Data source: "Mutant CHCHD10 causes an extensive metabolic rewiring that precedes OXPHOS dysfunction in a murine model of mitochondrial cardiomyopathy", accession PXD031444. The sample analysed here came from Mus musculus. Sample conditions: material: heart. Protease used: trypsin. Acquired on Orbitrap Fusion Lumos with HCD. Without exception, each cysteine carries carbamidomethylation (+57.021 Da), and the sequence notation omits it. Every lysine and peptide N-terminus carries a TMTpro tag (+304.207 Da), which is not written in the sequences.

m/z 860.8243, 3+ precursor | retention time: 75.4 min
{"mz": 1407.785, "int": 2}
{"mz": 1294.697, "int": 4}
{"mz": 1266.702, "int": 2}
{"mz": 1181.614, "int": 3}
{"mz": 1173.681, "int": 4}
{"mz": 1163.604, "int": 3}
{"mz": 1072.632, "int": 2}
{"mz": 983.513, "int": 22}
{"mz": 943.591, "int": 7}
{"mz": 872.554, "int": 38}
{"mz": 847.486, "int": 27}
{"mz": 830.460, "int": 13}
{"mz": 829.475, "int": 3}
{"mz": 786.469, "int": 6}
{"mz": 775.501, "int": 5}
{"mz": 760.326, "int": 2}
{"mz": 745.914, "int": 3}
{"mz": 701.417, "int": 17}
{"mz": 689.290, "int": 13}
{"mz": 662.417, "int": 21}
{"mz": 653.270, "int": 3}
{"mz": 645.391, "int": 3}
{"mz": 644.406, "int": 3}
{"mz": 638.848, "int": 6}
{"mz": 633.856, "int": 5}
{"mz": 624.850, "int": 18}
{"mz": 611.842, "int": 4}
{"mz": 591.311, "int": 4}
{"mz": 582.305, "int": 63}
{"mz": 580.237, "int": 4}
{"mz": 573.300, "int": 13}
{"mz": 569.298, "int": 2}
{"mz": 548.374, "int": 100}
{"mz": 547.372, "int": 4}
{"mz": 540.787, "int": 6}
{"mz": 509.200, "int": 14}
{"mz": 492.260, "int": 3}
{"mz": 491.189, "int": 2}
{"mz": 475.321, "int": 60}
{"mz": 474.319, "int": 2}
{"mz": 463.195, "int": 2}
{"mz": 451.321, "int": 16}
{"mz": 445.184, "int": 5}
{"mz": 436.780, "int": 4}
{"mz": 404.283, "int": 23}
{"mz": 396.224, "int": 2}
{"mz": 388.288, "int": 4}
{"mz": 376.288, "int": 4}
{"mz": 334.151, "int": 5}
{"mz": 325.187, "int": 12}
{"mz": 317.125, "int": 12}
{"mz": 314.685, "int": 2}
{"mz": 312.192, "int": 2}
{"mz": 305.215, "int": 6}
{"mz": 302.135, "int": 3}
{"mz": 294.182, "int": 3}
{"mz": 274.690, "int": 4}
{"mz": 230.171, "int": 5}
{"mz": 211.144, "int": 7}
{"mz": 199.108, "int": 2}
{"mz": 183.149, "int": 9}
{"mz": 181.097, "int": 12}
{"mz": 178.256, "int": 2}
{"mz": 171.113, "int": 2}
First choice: VAPEEH(ox)PTLLTEAPLNPK
Match confidence: probable, 90%
Modified residues: oxidation on H6
Monoisotopic mass: 2579.4456 Da
Mass error: +2.1 ppm
Backbone bonds with an ion: 16 of 17
Neutral mass: 2579.451 Da
Fragment ions:
{"mz": 1407.785, "int": 2} <b10>
{"mz": 1294.697, "int": 4} <b9>
{"mz": 1266.702, "int": 2} <a9>
{"mz": 1181.614, "int": 3} <b8>
{"mz": 1173.681, "int": 4} <y8>
{"mz": 1163.604, "int": 3} <b8-H2O>
{"mz": 1072.632, "int": 2} <y7>
{"mz": 983.513, "int": 22} <b6>
{"mz": 943.591, "int": 7} <y6>
{"mz": 872.554, "int": 38} <y5>
{"mz": 847.486, "int": 27} <?>
{"mz": 830.460, "int": 13} <b5>
{"mz": 829.475, "int": 3} <?>
{"mz": 786.469, "int": 6} <?>
{"mz": 775.501, "int": 5} <y4>
{"mz": 760.326, "int": 2} <?>
{"mz": 745.914, "int": 3} <b11-H2O(2+)>
{"mz": 701.417, "int": 17} <b4>
{"mz": 689.290, "int": 13} <?>
{"mz": 662.417, "int": 21} <y3>
{"mz": 653.270, "int": 3} <?>
{"mz": 645.391, "int": 3} <y3-NH3>
{"mz": 644.406, "int": 3} <y3-H2O>
{"mz": 638.848, "int": 6} <b9-H2O(2+)>
{"mz": 633.856, "int": 5} <?>
{"mz": 624.850, "int": 18} <?>
{"mz": 611.842, "int": 4} <?>
{"mz": 591.311, "int": 4} <b8(2+)>
{"mz": 582.305, "int": 63} <b8-H2O(2+)>
{"mz": 580.237, "int": 4} <?>
{"mz": 573.300, "int": 13} <?>
{"mz": 569.298, "int": 2} <?>
{"mz": 548.374, "int": 100} <y2>
{"mz": 547.372, "int": 4} <?>
{"mz": 540.787, "int": 6} <b7(2+)>
{"mz": 509.200, "int": 14} <int. PEEH(ox)>
{"mz": 492.260, "int": 3} <b6(2+)>
{"mz": 491.189, "int": 2} <?>
{"mz": 475.321, "int": 60} <b2>
{"mz": 474.319, "int": 2} <?>
{"mz": 463.195, "int": 2} <?>
{"mz": 451.321, "int": 16} <y1>
{"mz": 445.184, "int": 5} <?>
{"mz": 436.780, "int": 4} <y5(2+)>
{"mz": 404.283, "int": 23} <b1>
{"mz": 396.224, "int": 2} <int. APLN>
{"mz": 388.288, "int": 4} <?>
{"mz": 376.288, "int": 4} <a1>
{"mz": 334.151, "int": 5} <?>
{"mz": 325.187, "int": 12} <int. PLN>
{"mz": 317.125, "int": 12} <?>
{"mz": 314.685, "int": 2} <?>
{"mz": 312.192, "int": 2} <int. PTL>
{"mz": 305.215, "int": 6} <tag ion>
{"mz": 302.135, "int": 3} <int. TEA>
{"mz": 294.182, "int": 3} <int. PTL-H2O>
{"mz": 274.690, "int": 4} <y2(2+)>
{"mz": 230.171, "int": 5} <?>
{"mz": 211.144, "int": 7} <int. PL>
{"mz": 199.108, "int": 2} <int. PT>
{"mz": 183.149, "int": 9} <int. PL-CO>
{"mz": 181.097, "int": 12} <int. PT-H2O>
{"mz": 178.256, "int": 2} <?>
{"mz": 171.113, "int": 2} <int. PT-CO>